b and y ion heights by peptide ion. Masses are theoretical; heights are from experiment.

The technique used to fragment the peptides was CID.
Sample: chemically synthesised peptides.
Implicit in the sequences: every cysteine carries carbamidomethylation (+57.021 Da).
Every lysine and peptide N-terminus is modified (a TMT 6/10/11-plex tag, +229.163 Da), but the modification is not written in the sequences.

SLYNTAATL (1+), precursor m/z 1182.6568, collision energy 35
430.286 80 b2
593.350 160 b3
707.393 250 b4
808.440 350 b5
879.477 669 b6
950.514 999 b7
1051.562 769 b8

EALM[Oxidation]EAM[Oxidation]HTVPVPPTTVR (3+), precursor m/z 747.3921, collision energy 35
359.213 11 b1
430.250 11 b2
433.758 22 y8++
543.334 33 b3
573.336 54 y5
587.775 109 b8++
602.346 43 y11++
638.299 141 b9++
670.388 174 y6
675.864 22 y12++
687.833 293 b10++
690.369 33 b4
711.382 76 y13++
736.360 43 b11++
769.457 22 y7
775.903 11 y14++
785.894 76 b12++
819.412 54 b5
834.420 22 b13++
849.421 11 y15++
866.509 999 y8
882.947 11 b14++
890.449 43 b6
933.471 22 b15++
941.482 22 y17++
965.578 174 y9
1033.529 43 b17++
1037.484 65 b7
1066.625 87 y10
1203.684 22 y11

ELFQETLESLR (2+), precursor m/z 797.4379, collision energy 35
288.203 40 y2
359.213 849 b1
375.235 609 y3
472.297 749 b2
488.259 20 y8++
504.278 120 y4
617.362 150 y5
618.335 60 y10++
619.365 689 b3
718.409 899 y6
747.424 609 b4
847.452 370 y7
876.466 839 b5
975.511 549 y8
977.514 539 b6
1090.598 360 b7
1122.579 999 y9
1219.641 889 b8
1235.663 879 y10
1306.673 250 b9
1419.757 130 b10

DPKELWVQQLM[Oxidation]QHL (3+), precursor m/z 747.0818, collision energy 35
269.161 143 y2
345.197 642 b1
464.779 214 b4++
521.321 214 b5++
544.255 143 y4
599.805 143 y9++
614.361 642 b6++
656.348 143 y10++
657.339 143 y5
663.895 642 b7++
720.869 143 y11++
727.924 785 b8++
785.397 71 y6
791.953 928 b9++
848.495 999 b10++
899.498 71 y12++
913.456 143 y7
922.013 642 b11++
948.024 856 y13++
986.042 500 b12++
1012.524 71 y8
1041.635 571 b5
1198.604 71 y9

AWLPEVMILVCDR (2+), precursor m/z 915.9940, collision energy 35
301.207 120 b1
450.177 10 y3
487.287 370 b2
549.245 30 y4
600.371 400 b3
662.329 50 y5
697.423 20 b4
775.413 20 y6
826.466 120 b5
906.454 280 y7
925.534 50 b6
1005.522 70 y8
1056.575 80 b7
1134.565 30 y9
1169.659 70 b8
1231.617 999 y10
1282.743 60 b9
1344.701 180 y11
1381.812 90 b10
1530.781 170 y12
1656.869 110 b12